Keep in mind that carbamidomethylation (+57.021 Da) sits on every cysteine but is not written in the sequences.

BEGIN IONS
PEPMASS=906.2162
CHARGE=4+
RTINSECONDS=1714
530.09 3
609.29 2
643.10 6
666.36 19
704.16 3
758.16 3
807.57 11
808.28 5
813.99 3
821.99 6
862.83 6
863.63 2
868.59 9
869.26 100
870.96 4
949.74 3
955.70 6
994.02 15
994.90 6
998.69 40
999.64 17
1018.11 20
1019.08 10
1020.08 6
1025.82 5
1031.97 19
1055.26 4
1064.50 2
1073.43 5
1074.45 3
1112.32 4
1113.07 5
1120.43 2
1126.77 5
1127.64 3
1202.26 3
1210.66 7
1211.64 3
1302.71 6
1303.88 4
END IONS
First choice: MLDAVIDFLPSPVDIPPVQGIDENDEEKKLER (strong)
Mods: none
Calculated monoisotopic mass: 3620.8284 Da
Error: +2.0 ppm
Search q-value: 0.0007
Source protein: Elongation factor G (fusA, A0A2N4TKK0)
Location: 278-309
Measured neutral mass: 3620.836 Da
Stretches of unproven order: M1-V5, D7-L9, P10-S11, P12-D14, P16-R32
Annotation:
998.69: y17++
666.36: y17+++
1055.26: y18++
1210.66: y21++
807.57: y21+++
1302.71: y23++
869.26: y23+++
994.02: y26+++
1031.97: y27+++

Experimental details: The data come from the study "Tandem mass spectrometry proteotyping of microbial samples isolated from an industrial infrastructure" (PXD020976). Proteins were cut into peptides with trypsin. The instrument was LTQ Orbitrap. Fragments were measured at unit resolution, so match them within 0.5 m/z.